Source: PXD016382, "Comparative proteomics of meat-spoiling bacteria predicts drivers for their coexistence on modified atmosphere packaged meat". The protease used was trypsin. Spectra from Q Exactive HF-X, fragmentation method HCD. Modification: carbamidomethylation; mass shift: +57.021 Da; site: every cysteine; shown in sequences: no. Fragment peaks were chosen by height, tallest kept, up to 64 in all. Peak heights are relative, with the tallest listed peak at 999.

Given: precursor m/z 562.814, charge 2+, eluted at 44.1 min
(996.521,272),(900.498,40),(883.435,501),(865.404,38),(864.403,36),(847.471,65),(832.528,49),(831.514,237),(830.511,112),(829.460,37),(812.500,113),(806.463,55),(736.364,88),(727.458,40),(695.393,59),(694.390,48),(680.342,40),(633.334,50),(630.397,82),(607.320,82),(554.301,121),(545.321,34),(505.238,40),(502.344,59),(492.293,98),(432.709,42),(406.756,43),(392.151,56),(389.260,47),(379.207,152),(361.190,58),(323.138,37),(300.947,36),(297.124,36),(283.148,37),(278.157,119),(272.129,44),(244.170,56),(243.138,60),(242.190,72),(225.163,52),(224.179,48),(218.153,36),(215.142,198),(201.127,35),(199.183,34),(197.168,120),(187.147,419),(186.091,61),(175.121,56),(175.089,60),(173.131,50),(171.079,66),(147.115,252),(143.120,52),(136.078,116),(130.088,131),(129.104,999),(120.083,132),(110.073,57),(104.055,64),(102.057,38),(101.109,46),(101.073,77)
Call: KLFEDITMK
Estimated confidence: near certain
Close rivals: none
Modifications: none
Elemental formula: C51H85N11O15S
Calculated mass: 1123.5947 Da
Cleavages seen: 8 of 8
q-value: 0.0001
Protein: ABC transporter ATP-binding protein (ykpA, A0A1D2KY73)
Protein positions: 16-24
Taxon: Brochothrix thermosphacta
Peak labels: 147.115 y(1), 278.157 y(2), 379.207 y(3), 492.293 y(4), 607.320 y(5), 736.364 y(6), 883.435 y(7), 996.521 y(8), 242.190 b(2), 389.260 b(3), 633.334 b(5), 847.471 b(7), 129.104 y(1)-18, 130.088 y(1)-17, 224.179 b(2)-18, 225.163 b(2)-17, 829.460 b(7)-18, 101.109 a(1), 554.301 precursor-17^2+, 392.151 int. FED, 505.238 int. LFED, 102.057 E immonium, 104.055 M immonium, 120.083 F immonium